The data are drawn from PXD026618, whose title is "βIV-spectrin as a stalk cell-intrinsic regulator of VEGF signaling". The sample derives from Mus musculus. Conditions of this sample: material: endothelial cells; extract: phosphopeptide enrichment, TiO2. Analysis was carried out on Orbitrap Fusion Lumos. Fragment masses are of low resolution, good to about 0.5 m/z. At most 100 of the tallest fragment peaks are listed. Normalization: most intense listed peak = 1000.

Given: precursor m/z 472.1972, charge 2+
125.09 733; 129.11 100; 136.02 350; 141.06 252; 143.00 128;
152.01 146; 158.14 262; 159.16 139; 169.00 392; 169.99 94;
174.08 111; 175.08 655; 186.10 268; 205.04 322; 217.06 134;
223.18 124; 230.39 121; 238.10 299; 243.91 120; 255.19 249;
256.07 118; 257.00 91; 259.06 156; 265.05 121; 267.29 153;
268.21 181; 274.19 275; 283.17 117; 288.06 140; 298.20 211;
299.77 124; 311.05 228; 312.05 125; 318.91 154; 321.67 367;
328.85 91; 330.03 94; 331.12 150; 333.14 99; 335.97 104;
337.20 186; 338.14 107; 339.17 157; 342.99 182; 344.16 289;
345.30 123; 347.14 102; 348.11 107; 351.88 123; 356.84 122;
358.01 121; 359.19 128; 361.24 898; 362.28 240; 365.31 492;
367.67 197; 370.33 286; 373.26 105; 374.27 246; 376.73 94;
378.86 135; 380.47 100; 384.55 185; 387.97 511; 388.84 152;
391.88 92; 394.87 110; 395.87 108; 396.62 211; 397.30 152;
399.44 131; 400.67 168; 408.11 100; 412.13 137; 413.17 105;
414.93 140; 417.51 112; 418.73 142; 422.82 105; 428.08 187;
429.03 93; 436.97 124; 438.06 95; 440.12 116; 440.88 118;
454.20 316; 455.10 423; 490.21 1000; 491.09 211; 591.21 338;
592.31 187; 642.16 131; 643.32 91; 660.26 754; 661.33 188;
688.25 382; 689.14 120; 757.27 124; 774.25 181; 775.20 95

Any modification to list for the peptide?
Yes, the peptide is modified: phosphorylation on S3.

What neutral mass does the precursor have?
A neutral mass of 942.380 Da follows from (m/z − 1.00728) × 2.

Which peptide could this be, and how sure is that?
ANS(ph)TESVR (very strong)

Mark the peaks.
175.08 y1, 274.19 y2, 361.24 y3, 490.21 y4, 591.21 y5, 186.10 b2, 454.20 b4, 344.16 y3-17, 660.26 y6-98, 387.97 y7-98^2+, 169.00 b2-17, 255.19 b3-98, 158.14 a2 or y1-17, 362.28 y3 isotope, 491.09 y4 isotope, 661.33 y6-98 isotope

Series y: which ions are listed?
y1, y2, y3, y4 and y5.